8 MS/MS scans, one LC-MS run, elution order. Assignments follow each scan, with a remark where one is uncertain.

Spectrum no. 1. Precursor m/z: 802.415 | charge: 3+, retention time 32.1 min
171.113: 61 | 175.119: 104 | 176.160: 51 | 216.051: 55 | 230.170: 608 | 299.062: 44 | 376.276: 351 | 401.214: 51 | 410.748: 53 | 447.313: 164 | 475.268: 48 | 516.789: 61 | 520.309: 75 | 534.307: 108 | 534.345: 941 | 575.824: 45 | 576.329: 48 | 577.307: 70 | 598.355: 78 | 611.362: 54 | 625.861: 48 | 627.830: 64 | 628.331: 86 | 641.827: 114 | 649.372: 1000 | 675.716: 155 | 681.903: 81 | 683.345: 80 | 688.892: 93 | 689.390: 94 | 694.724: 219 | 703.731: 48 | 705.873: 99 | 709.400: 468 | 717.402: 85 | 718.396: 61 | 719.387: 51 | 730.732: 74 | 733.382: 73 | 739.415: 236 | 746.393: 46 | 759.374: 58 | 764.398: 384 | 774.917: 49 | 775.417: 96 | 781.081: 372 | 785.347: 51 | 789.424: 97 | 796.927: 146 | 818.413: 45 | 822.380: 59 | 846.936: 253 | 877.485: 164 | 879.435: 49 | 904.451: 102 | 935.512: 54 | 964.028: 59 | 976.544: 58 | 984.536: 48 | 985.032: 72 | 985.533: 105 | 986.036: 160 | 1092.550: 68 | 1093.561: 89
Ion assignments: {"y1": 376.276, "y2": 447.313, "y3": 534.345, "y4": 649.372, "y5": 764.398, "y6": 877.485, "y7": 976.544, "b7^2+": 577.307, "b8^2+": 641.827, "y5-H2O": 746.393, "p-CH4SO^3+": 781.081, "tag ion": 230.170}
Proposed peptide: (tmt)-DTPPK(succ)REEM(ox)VLDDSAK(tmt)
Probability: 0.90
Close rivals: n/a
Modified residues: a TMT 6/10/11-plex tag on the N-terminus, succinylation on K5, oxidation on M9 and a TMT 6/10/11-plex tag on K16; Theoretical neutral mass: 2404.2198 Da; Backbone bonds with an ion: 9 of 15; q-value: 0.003; Protein: Sarcoplasmic/endoplasmic reticulum calcium ATPase 1 (Atp2a1, Q8R429); Residues: 568-583

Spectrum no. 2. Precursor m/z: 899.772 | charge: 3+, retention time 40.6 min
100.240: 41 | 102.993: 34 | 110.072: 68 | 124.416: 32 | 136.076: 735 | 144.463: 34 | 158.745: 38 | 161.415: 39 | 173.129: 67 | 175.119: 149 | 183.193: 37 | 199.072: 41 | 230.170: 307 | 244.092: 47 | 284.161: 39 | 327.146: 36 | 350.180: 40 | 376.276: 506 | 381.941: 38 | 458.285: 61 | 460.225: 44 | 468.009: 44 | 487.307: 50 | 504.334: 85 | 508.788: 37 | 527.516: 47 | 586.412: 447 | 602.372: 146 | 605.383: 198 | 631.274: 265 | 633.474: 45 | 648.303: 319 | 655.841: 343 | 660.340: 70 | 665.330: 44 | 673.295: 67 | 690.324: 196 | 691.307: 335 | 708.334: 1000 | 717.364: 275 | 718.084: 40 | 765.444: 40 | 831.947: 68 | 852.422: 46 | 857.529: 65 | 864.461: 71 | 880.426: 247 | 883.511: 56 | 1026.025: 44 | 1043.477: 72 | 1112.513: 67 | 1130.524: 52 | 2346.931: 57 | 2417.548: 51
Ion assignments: {"y1": 376.276, "y2": 504.334, "y3": 605.383, "y6": 864.461, "b1": 458.285, "b3": 660.340, "b4": 717.364, "b5": 880.426, "b6": 1043.477, "b7": 1130.524, "y2-NH3": 487.307, "b4-H2O^2+": 350.180, "b7-H2O": 1112.513, "internal EN": 244.092, "immonium Y": 136.076, "tag ion": 230.170}
Proposed peptide: (tmt)-K(succ)DSGYYSLTAENSSGSDTQK(tmt) picked at isotope +1
Probability: 0.90
Close rivals: n/a
Modified residues: a TMT 6/10/11-plex tag on the N-terminus, succinylation on K1 and a TMT 6/10/11-plex tag on K20; Theoretical neutral mass: 2695.2866 Da; Backbone bonds with an ion: 10 of 19; Protein: Titin (Ttn, A2ASS6); Residues: 20753-20772

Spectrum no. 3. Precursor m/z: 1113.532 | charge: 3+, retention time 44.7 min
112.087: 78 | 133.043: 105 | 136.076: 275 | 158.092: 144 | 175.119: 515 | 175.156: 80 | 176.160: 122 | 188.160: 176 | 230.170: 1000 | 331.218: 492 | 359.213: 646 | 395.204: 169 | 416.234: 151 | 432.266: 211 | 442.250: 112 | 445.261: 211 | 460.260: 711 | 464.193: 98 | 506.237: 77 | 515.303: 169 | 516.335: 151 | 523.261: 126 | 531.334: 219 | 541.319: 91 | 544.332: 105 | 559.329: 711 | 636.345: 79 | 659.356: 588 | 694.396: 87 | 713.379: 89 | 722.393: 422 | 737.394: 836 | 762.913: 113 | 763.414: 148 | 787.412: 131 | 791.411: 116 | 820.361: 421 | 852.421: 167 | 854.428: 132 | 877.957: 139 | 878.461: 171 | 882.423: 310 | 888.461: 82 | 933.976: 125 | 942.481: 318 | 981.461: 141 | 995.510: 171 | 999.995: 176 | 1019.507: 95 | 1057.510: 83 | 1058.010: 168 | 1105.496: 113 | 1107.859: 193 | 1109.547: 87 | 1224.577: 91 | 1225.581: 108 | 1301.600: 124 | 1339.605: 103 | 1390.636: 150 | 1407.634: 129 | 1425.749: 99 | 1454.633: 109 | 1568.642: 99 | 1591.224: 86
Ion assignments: {"y1": 175.119, "y3": 395.204, "y4": 523.261, "y5": 636.345, "y6": 737.394, "y7": 852.421, "y8": 981.461, "y10": 1425.749, "y10^2+": 713.379, "y11^2+": 762.913, "y13^2+": 877.957, "y14^2+": 942.481, "y15^2+": 999.995, "y16^2+": 1057.510, "b1": 359.213, "b2": 460.260, "b3": 559.329, "b4": 722.393, "b5": 882.423, "b6": 995.510, "b7": 1109.547, "b8": 1224.577, "b9": 1339.605, "b10": 1454.633, "y1-NH3": 158.092, "y4-NH3": 506.237, "y14-NH3^2+": 933.976, "b2-H2O": 442.250, "b3-H2O": 541.319, "a1": 331.218, "a2": 432.266, "a3": 531.334, "a4": 694.396, "a5": 854.428, "immonium R-NH3": 112.087, "immonium C(cam)": 133.043, "immonium Y": 136.076, "tag ion": 230.170, "y11^2+ isotope": 763.414, "y13^2+ isotope": 878.461, "y16^2+ isotope": 1058.010, "b8 isotope": 1225.581}
Proposed peptide: (tmt)-ETVYC(cam)LNDDDETEVSK(tmt)EDTIQGYR picked at isotope +1
Probability: 0.99
Close rivals: n/a
Modified residues: a TMT 6/10/11-plex tag on the N-terminus, carbamidomethylation on C5 and a TMT 6/10/11-plex tag on K16; Theoretical neutral mass: 3336.5709 Da; Backbone bonds with an ion: 20 of 23; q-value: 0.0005; Protein: X-ray repair cross-complementing protein 5 (Xrcc5, P27641); Residues: 292-315

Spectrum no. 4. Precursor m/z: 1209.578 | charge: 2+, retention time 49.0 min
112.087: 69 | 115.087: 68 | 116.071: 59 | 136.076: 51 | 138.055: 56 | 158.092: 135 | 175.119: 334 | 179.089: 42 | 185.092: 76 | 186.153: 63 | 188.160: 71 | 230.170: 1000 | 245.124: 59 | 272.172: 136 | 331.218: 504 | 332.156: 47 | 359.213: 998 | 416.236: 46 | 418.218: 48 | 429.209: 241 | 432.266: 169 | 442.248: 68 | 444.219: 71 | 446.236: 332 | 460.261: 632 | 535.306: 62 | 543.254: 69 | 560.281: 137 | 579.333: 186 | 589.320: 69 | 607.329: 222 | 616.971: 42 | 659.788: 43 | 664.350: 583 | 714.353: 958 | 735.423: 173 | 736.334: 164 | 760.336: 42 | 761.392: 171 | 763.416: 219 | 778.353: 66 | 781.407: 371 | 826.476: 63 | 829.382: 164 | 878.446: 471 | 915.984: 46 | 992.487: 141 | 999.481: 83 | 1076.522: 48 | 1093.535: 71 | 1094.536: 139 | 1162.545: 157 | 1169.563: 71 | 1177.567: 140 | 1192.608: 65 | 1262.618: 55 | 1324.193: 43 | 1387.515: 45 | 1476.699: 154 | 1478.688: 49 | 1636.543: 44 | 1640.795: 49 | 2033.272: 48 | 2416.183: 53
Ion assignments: {"y1": 175.119, "y4": 446.236, "y5": 560.281, "y7": 778.353, "b1": 359.213, "b2": 460.261, "b3": 607.329, "b4": 664.350, "b5": 763.416, "b6": 878.446, "b7": 992.487, "b8": 1093.535, "b9": 1192.608, "b13": 1640.795, "y1-NH3": 158.092, "y2-NH3": 245.124, "y3-NH3": 332.156, "y4-NH3": 429.209, "y5-NH3": 543.254, "y7-CH4SO": 714.353, "y7-H2O": 760.336, "y8-CH4SO": 829.382, "y10-CH4SO": 999.481, "y11-CH4SO": 1162.545, "y14-CH4SO": 1476.699, "b2-H2O": 442.248, "b3-H2O": 589.320, "a1": 331.218, "a2": 432.266, "a3": 579.333, "a5": 735.423, "internal PS": 185.092, "immonium R-NH3": 112.087, "immonium Y": 136.076, "tag ion": 230.170}
Proposed peptide: (tmt)-ETFGVN(deam)NTVYGIDAM(ox)NPSSR
Probability: 0.98
Close rivals: n/a
Modified residues: a TMT 6/10/11-plex tag on the N-terminus, deamidation on N6 and oxidation on M15; Theoretical neutral mass: 2417.1372 Da; Backbone bonds with an ion: 13 of 19; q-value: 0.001

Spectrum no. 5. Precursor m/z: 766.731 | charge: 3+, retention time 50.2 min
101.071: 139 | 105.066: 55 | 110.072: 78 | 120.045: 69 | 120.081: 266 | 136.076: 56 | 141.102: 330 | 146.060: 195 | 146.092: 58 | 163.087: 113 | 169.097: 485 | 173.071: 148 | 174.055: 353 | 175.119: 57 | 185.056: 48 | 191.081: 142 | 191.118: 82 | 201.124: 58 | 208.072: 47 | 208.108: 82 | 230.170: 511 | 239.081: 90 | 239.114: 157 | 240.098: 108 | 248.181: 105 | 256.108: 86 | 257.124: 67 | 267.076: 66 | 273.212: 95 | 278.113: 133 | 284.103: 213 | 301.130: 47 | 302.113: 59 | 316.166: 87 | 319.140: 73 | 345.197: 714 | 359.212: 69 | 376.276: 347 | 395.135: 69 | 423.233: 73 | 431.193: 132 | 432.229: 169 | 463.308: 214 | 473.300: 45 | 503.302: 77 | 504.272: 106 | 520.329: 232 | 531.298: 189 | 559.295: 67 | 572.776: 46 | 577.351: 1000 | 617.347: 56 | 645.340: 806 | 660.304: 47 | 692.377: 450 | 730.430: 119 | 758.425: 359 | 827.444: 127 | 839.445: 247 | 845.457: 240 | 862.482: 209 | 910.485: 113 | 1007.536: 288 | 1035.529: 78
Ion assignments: no assignments
Proposed peptide: none found

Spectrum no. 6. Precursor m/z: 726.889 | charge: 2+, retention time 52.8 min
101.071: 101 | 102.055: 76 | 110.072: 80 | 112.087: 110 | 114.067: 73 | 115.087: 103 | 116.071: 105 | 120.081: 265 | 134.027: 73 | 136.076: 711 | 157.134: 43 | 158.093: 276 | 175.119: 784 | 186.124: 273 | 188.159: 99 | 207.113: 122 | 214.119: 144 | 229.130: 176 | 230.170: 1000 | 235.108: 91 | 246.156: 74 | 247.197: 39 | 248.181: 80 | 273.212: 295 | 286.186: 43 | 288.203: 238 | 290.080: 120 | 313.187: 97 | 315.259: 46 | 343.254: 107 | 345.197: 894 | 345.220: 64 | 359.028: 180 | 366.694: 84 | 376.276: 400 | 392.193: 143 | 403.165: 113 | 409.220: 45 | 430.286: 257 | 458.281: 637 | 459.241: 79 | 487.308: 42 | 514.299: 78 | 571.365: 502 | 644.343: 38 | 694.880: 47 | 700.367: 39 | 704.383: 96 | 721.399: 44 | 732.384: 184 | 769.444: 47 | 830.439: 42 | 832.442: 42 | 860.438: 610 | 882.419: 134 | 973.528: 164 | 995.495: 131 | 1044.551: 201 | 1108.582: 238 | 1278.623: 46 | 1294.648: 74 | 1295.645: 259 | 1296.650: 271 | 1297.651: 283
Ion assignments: {"y1": 175.119, "y2": 246.156, "y3": 409.220, "y7": 882.419, "y8": 995.495, "y9": 1108.582, "b1": 345.197, "b2": 458.281, "b3": 571.365, "b5": 860.438, "b6": 973.528, "b7": 1044.551, "y1-NH3": 158.093, "y2-NH3": 229.130, "y3-NH3": 392.193, "a2": 430.286, "a5": 832.442, "internal AY-CO": 207.113, "internal AY": 235.108, "internal C(cam)Q(deam)": 290.080, "internal IC(cam)Q(deam)": 403.165, "immonium R-NH3": 112.087, "immonium Y": 136.076, "tag ion": 230.170}
Proposed peptide: (tmt)-DIIC(cam)Q(deam)IAYAR
Probability: 0.98
Close rivals: n/a
Modified residues: a TMT 6/10/11-plex tag on the N-terminus, carbamidomethylation on C4 and deamidation on Q5; Theoretical neutral mass: 1451.7645 Da; Backbone bonds with an ion: 8 of 9; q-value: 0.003; Protein: Large ribosomal subunit protein uL18 (Rpl5, P47962); Residues: 59-68

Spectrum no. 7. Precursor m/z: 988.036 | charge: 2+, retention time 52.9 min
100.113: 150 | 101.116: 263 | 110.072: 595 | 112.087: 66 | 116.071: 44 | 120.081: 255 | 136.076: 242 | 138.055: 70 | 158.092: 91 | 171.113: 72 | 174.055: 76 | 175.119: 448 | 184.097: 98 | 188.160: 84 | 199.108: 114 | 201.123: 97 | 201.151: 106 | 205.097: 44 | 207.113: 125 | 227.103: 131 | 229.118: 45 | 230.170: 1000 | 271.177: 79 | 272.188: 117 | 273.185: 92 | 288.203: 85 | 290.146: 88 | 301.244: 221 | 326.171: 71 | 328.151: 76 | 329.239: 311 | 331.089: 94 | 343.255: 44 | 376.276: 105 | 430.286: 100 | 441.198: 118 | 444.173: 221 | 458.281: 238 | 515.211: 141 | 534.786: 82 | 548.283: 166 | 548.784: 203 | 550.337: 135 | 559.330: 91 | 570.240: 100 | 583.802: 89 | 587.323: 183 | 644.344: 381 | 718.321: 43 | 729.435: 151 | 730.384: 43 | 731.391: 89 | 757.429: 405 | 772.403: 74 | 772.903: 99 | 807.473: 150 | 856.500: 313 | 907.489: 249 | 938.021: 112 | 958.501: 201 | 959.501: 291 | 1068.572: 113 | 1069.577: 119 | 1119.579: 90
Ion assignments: {"y1": 175.119, "y2": 288.203, "y4": 550.337, "y6": 907.489, "y8": 1119.579, "b1": 329.239, "b2": 458.281, "b3": 587.323, "b4": 644.344, "b5": 757.429, "b6": 856.500, "b8": 1068.572, "y1-NH3": 158.092, "y2-NH3": 271.177, "a1": 301.244, "a2": 430.286, "a3": 559.330, "a5": 729.435, "internal PDK(succ)": 441.198, "internal PDK(succ)E": 570.240, "immonium R-NH3": 112.087, "immonium Y": 136.076, "tag ion": 230.170, "b8 isotope": 1069.577}
Proposed peptide: (tmt)-VEEGIVPDK(succ)EYVLR
Probability: 0.90
Close rivals: n/a
Modified residues: a TMT 6/10/11-plex tag on the N-terminus and succinylation on K9; Theoretical neutral mass: 1974.0513 Da; Backbone bonds with an ion: 10 of 13; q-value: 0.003; Protein: Titin (Ttn, A2ASS6); Residues: 16135-16148

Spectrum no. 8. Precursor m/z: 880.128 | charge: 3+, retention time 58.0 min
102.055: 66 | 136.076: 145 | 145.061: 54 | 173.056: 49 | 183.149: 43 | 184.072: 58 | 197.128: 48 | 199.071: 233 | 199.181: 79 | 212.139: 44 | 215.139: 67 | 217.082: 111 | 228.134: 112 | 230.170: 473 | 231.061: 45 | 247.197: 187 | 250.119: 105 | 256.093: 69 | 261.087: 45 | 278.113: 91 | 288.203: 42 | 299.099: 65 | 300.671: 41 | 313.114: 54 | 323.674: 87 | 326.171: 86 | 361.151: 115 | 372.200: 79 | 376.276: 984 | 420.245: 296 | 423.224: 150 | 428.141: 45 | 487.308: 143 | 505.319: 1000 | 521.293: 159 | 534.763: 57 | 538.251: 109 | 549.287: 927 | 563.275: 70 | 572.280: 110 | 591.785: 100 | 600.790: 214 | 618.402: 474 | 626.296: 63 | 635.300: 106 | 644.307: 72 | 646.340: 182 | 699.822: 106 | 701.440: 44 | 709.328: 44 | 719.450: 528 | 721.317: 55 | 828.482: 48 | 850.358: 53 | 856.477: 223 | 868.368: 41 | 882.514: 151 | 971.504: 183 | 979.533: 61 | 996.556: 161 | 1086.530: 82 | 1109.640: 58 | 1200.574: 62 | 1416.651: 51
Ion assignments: {"y1": 376.276, "y2": 505.319, "y3": 618.402, "y4": 719.450, "y5": 882.514, "y6": 996.556, "y7": 1109.640, "b1": 420.245, "b2": 549.287, "b3": 646.340, "b5": 856.477, "b6": 971.504, "b7": 1086.530, "b9": 1200.574, "b11": 1416.651, "y2-H2O": 487.308, "y4-H2O": 701.440, "y6-NH3": 979.533, "a2": 521.293, "a5": 828.482, "internal GS": 145.061, "internal DG": 173.056, "internal TL-H2O": 197.128, "internal SE-H2O": 199.071, "internal TL": 215.139, "internal SE": 217.082, "internal IN": 228.134, "internal DD": 231.061, "internal NY-CO": 250.119, "internal NY": 278.113, "internal PLD": 326.171, "internal PPLD": 423.224, "internal PPLDD": 538.251, "immonium E": 102.055, "immonium Y": 136.076, "tag ion": 230.170}
Proposed peptide: (tmt)-W(kyn)EPPLDDGGSEIINYTLEK(tmt)
Probability: 0.90
Close rivals: n/a
Modified residues: a TMT 6/10/11-plex tag on the N-terminus, oxidation to kynurenine on W1 and a TMT 6/10/11-plex tag on K19; Theoretical neutral mass: 2637.3580 Da; Backbone bonds with an ion: 15 of 18; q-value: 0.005; Protein: Titin (Ttn, A2ASS6); Residues: 16611-16629

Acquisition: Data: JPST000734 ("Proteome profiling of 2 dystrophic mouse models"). Derived from Mus musculus. Experimental condition: strain: C57BL/6 background; material: tibialis anterior muscle; health: mixed: healthy and Duchenne muscular dystrophy models; multiplexed genotypes: wild type, mdx, mdx52 (3 mice each); fraction: IEF fraction 08. Cleavage enzyme: trypsin. The measurements used Q Exactive as the mass spectrometer and HCD for fragmentation.